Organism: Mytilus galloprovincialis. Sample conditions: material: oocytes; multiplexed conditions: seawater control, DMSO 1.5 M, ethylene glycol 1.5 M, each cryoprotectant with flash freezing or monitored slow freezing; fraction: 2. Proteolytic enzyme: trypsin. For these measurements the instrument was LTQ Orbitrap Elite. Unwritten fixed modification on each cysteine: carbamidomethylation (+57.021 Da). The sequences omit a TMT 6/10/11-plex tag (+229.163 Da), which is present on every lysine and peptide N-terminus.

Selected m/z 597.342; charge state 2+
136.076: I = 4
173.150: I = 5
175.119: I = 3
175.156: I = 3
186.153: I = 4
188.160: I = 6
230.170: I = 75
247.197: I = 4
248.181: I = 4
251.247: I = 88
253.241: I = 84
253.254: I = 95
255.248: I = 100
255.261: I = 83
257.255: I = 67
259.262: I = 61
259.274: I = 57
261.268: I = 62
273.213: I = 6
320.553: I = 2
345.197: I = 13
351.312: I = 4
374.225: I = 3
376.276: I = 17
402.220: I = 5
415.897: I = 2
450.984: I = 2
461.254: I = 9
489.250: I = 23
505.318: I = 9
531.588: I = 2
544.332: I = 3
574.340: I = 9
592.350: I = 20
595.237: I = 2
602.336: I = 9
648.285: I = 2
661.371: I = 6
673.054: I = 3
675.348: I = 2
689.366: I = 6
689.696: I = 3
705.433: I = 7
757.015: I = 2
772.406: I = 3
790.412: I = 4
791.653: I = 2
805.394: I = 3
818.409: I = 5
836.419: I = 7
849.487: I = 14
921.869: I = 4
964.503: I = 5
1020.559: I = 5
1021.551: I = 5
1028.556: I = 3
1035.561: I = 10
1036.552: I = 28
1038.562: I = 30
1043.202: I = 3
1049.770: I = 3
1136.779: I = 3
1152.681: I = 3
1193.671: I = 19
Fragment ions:
y1 376.276
y2 505.318
y3 592.350
y4 705.433
y6 849.487
b1 345.197
b2 402.220
b3 489.250
b4 602.336
b5 689.366
b6 818.409
y3-H2O 574.340
a2 374.225
a3 461.254
a5 661.371
a6 790.412
precursor 1193.671
tag ion 230.170
Potential peptides:
1) DGSISEK (90%)
Modifications: only the fixed ones; Molecular formula: C45[13C]8H90N10[15N]2O18; Calculated mass: 1192.6705 Da; Bond coverage: 6 of 6; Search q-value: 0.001; From protein: EF-hand domain-containing protein (MGAL_10B050370, A0A8B6DXN5); Location: 360-366; Species: Mytilus galloprovincialis